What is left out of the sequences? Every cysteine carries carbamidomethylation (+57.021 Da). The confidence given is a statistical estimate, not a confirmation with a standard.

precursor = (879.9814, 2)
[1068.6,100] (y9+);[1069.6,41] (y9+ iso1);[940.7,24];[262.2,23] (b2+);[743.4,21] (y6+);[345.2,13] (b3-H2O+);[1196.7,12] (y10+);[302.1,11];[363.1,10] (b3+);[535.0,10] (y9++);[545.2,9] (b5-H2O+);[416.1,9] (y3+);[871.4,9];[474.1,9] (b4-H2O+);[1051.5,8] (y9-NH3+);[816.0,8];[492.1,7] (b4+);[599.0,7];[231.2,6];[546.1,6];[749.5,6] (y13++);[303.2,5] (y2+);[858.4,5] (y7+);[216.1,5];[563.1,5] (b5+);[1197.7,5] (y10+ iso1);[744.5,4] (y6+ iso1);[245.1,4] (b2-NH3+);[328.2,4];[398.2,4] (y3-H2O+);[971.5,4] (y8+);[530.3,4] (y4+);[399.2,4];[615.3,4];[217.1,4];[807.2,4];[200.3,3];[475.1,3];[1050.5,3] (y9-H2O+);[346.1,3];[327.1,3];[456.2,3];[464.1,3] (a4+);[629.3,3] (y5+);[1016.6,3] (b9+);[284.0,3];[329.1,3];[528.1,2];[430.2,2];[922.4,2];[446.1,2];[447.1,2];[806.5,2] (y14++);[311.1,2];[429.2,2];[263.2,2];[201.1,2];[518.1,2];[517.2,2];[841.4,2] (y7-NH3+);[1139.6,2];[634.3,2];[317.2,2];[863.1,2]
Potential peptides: {"FNTEAKPLDNVNIRK": "99%"}
PTMs: none
Calculated monoisotopic mass: 1757.9424 Da
Mass error: +3.3 ppm
Backbone bonds with an ion: 13 of 14
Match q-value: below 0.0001
Protein match: Oligopeptide-binding protein OppA (oppA, P24141)
Position in protein: 305-319
Taxon: Bacillus subtilis
Neutral mass: 1757.948 Da
Order not fixed by the main ion series: R14-K15

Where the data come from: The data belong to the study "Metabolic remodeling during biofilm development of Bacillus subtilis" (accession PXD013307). Biological source: Bacillus subtilis subsp. subtilis NCIB 3610 = ATCC 6051 = DSM 10. The sample: strain: NCIB 3610; material: pellicle biofilm cells; time: 32 h. The proteins underwent trypsin digestion. Fragmentation used: HCD. Low-resolution MS/MS; allow 0.5 m/z on fragment masses.